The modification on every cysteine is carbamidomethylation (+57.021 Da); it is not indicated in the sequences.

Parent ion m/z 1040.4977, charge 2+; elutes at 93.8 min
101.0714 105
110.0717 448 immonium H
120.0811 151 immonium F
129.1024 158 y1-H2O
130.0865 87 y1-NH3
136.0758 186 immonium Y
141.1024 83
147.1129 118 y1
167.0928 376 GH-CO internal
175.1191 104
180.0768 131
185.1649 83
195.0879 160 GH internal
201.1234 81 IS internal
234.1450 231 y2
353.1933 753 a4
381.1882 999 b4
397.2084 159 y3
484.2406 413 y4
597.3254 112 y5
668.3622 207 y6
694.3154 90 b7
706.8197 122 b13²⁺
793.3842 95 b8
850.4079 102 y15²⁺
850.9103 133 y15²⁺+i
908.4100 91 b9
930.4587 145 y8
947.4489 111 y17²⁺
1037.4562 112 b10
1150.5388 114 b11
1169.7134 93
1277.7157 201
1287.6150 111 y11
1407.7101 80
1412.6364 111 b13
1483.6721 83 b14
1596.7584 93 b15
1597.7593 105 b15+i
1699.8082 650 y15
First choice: SVGHPSEVDEIFDAISYSK [0.99]
Modified residues: none
Theoretical neutral mass: 2078.9797 Da
Precursor neutral mass: 2078.981 Da

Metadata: The biological material was derived from Homo sapiens. The sample: material: saliva; clinical group: healthy; fraction: 2. The data were collected using HCD fragmentation.